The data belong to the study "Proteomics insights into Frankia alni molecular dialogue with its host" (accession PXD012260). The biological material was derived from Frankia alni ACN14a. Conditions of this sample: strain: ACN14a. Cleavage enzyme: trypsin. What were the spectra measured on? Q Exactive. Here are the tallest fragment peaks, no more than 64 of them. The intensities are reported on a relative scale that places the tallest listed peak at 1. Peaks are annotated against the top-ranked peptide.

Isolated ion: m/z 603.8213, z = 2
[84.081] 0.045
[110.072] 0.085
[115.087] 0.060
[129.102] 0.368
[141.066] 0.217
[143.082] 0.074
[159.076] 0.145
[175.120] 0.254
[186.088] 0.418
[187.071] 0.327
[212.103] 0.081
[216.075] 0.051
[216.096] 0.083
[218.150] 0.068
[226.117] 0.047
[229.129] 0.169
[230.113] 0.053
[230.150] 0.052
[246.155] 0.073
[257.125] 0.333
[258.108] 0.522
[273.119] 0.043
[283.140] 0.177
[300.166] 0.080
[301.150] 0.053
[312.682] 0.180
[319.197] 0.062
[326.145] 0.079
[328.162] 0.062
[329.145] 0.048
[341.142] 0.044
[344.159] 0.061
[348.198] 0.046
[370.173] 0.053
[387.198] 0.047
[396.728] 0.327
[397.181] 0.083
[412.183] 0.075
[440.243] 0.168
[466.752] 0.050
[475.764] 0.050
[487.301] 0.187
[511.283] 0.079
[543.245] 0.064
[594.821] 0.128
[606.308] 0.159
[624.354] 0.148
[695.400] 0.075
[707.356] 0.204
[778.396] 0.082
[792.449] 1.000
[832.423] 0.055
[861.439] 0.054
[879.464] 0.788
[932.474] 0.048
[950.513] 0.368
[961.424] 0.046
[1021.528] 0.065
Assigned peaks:
y1+ 175.120
y5+ 487.301
y6+ 624.354
y7+ 695.400
y7++ 348.198
y8+ 792.449
y8++ 396.728
y9++ 440.243
y10+ 950.513
y10++ 475.764
y11++ 511.283
b3+ 186.088
b4+ 257.125
b5+ 328.162
y10-H2O++ 466.752
b6-H2O+ 397.181
a4+ 229.129
a5+ 300.166
precursor-H2O++ 594.821
internal-AA-CO 115.087
internal-AS-H2O 141.066
internal-AA 143.082
internal-AS 159.076
internal-AAS-H2O 212.103
internal-AAS 230.113
internal-AAAS 301.150
imm H 110.072
Sequence: GGAAASPAHGAAIR
Probability: 99%
Competing matches: none in contention
PTMs: none | Formula: C50H83N19O16 | Mass error: +1.3 ppm | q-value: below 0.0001 | From protein: High-affinity branched-chain amino acid transport protein (ABC superfamily, atp_bind) (braG, Q0RSQ8) | Order taken from the database: G1-A3, G10-I13
Probably mixed in: ADAATATGTETKA, 2+, precursor 604.29. Ions: b2+ 187.071, y2+ 218.150, b3+ 258.108, y3+ 319.197, b4+ 329.145, y6+ 606.308, y7+ 707.356, y8+ 778.396